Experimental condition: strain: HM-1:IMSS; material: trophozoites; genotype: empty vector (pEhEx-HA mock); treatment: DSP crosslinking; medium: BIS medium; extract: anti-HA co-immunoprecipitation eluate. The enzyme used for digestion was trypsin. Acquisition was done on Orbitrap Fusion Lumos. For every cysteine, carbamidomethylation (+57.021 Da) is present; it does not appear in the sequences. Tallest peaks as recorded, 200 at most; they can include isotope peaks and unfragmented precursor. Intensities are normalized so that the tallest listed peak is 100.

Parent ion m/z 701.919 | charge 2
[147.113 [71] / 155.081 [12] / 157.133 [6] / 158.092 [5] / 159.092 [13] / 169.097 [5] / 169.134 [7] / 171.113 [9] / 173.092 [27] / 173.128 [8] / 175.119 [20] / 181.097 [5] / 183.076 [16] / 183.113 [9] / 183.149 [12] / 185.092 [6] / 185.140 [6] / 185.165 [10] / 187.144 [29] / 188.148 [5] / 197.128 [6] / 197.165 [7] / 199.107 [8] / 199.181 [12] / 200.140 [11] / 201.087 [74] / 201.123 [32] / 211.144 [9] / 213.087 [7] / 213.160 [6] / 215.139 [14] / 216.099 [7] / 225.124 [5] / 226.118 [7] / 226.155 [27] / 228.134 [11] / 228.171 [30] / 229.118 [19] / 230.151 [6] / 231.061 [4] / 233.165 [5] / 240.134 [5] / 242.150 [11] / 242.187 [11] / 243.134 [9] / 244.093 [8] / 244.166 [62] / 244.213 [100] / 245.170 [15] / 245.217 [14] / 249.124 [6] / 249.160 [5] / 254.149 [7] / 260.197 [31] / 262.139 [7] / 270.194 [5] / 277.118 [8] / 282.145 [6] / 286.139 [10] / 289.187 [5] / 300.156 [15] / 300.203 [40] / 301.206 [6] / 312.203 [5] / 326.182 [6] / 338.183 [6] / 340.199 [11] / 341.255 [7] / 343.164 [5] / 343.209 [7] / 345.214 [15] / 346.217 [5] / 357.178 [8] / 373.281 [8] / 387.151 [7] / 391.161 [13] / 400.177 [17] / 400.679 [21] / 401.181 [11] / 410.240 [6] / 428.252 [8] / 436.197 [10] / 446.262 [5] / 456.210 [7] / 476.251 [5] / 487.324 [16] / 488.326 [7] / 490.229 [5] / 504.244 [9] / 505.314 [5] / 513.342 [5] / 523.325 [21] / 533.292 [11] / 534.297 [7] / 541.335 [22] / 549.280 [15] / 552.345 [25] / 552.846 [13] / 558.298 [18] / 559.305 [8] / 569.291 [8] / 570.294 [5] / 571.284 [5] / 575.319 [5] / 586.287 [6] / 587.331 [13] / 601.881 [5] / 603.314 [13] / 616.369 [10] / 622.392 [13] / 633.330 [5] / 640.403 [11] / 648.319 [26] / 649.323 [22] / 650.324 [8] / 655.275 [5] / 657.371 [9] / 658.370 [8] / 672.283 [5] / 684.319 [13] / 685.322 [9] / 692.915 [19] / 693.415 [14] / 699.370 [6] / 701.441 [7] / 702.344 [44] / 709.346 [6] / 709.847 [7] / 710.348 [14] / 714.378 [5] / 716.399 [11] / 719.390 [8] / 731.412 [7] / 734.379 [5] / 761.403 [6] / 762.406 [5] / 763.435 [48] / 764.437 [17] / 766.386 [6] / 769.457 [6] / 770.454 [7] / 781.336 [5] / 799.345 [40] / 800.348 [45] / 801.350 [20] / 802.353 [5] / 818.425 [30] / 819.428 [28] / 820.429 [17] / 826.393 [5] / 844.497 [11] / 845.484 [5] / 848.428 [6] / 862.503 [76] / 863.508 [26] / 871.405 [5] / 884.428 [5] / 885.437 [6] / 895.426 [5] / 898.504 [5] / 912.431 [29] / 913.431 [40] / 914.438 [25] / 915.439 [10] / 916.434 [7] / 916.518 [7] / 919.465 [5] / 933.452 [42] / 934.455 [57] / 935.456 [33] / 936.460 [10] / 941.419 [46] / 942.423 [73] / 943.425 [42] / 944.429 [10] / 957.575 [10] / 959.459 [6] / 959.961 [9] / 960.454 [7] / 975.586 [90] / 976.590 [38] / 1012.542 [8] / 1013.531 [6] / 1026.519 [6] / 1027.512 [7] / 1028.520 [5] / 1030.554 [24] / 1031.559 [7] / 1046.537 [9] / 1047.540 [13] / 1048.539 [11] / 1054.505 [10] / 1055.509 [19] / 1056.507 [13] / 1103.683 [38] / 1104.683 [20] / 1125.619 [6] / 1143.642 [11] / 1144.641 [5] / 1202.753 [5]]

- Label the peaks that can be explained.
  147.113 y1, 173.092 a2, 183.076 b2-H2O, 201.087 b2, 242.187 y2-H2O, 260.197 y2, 282.145 b3-H2O, 300.156 b3, 341.255 internal VKL, 357.178 internal ENL, 373.281 y3, 391.161 internal FEN, 410.240 b4-H2O, 428.252 b4, 487.324 y4, 488.326 internal KLVF, 490.229 internal VFEN, 504.244 internal FENL, 513.342 a5, 523.325 b5-H2O, 541.335 b5, 552.345 y9 2+, 552.846 y9 2+ isotope, 601.881 y10 2+, 616.369 y5, 622.392 b6-H2O, 640.403 b6, 692.915 precursor-H2O 2+, 693.415 precursor-H2O 2+ isotope, 763.435 y6, 764.437 y6 isotope, 769.457 b7-H2O, 844.497 y7-H2O, 845.484 y7-NH3, 862.503 y7, 863.508 y7 isotope, 898.504 b8-H2O, 916.518 b8, 957.575 y8-H2O, 975.586 y8, 976.590 y8 isotope, 1012.542 b9-H2O, 1013.531 b9-NH3, 1030.554 b9, 1031.559 b9 isotope, 1103.683 y9, 1104.683 y9 isotope, 1143.642 b10, 1144.641 b10 isotope, 1202.753 y10

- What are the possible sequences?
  {"EAVKLVFENLLK": 0.99}
Looks chimeric with: AAPKDDLDDLLDGIDSTTPK, 3+, precursor 700.69. Ions: 240.134 b3, 244.166 y2, 345.214 y3, 446.262 y4, 533.292 y5, 648.319 y6, 761.403 y7, 818.425 y8, 826.393 b8, 933.452 y9, 941.419 b9, 1046.537 y10, 1054.505 b10